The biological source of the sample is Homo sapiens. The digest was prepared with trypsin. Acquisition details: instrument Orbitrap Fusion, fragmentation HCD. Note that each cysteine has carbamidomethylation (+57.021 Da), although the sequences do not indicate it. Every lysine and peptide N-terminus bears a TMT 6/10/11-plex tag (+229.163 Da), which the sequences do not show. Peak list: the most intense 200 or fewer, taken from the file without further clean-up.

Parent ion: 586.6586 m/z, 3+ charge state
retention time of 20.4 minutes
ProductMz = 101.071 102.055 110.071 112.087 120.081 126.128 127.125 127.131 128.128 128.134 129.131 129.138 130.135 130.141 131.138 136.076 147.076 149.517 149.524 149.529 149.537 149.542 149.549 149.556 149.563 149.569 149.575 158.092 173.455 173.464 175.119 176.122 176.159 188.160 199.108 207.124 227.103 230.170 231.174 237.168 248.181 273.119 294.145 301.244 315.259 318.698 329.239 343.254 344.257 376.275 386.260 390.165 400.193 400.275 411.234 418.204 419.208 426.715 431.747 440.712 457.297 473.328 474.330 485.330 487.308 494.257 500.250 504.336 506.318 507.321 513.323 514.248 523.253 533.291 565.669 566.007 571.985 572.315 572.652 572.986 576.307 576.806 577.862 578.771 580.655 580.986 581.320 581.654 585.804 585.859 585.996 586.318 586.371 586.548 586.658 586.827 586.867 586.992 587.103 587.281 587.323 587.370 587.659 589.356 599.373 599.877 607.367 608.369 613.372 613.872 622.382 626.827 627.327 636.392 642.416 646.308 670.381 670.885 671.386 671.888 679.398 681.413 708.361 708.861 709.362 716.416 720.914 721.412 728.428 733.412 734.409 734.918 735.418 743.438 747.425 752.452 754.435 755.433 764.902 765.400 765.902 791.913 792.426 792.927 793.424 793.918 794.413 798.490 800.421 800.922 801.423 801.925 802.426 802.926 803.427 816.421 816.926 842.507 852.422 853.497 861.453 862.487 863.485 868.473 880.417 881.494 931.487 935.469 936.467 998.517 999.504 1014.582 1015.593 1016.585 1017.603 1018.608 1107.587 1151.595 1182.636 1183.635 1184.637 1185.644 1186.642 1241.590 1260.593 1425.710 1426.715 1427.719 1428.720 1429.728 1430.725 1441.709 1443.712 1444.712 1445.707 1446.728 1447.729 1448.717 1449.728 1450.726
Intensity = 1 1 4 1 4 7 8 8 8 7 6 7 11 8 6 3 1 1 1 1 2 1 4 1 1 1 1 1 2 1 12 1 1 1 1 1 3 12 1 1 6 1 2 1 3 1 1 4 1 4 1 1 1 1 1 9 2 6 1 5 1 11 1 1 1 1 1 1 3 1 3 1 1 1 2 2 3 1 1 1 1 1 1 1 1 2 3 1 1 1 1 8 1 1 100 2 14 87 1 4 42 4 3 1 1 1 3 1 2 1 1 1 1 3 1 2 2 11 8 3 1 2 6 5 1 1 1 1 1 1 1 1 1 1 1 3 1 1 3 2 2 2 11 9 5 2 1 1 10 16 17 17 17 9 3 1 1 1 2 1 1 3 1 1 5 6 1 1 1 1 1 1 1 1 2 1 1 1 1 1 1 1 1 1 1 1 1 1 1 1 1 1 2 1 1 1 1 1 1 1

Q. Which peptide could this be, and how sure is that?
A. IYTFNKDQDR
Confidence: confident

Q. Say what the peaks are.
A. 101.071 imm. Q, 112.087 imm. R-NH3, 120.081 imm. F, 126.128 reporter ion, 127.125 reporter ion, 127.131 reporter ion, 128.128 reporter ion, 128.134 reporter ion, 129.131 reporter ion, 129.138 reporter ion, 130.135 reporter ion, 130.141 reporter ion, 131.138 reporter ion, 136.076 imm. Y, 158.092 y1-NH3, 175.119 y1, 176.122 y1 13C, 230.170 whole tag, 231.174 whole tag 13C, 273.119 y2-NH3, 315.259 a1, 343.254 b1, 344.257 b1 13C, 400.193 y3-H2O, 418.204 y3, 419.208 y3 13C, 494.257 y6-NH3^2+, 506.318 b2, 507.321 b2 13C, 576.307 y7^2+, 576.806 y7^2+ 13C, 580.655 precursor-H2O^3+, 580.986 precursor-NH3^3+, 581.320 precursor-NH3^3+ 13C, 581.654 precursor-NH3^3+ 13C2, 586.658 precursor^3+, 586.992 precursor^3+ 13C, 587.323 precursor^3+ 13C2, 587.659 precursor^3+ 13C3, 589.356 b3-H2O, 607.367 b3, 608.369 b3 13C, 613.372 b6^2+, 613.872 b6^2+ 13C, 626.827 y8^2+, 627.327 y8^2+ 13C, 670.885 b7^2+, 671.386 b7^2+ 13C, 671.888 b7^2+ 13C2, 708.361 y9^2+, 708.861 y9^2+ 13C, 709.362 y9^2+ 13C2, 734.409 FNKD internal, 734.918 b8^2+, 735.418 b8^2+ 13C, 754.435 b4, 755.433 b4 13C, 792.426 b9^2+, 792.927 b9^2+ 13C, 793.424 b9^2+ 13C2, 868.473 b5, 1151.595 y7

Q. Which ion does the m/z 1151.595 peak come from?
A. The peak at m/z 1151.595 belongs to y7, i.e. the last 7 residues (FNKDQDR), charge 1+.

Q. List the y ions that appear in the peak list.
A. y1, y3, y7, y8 and y9.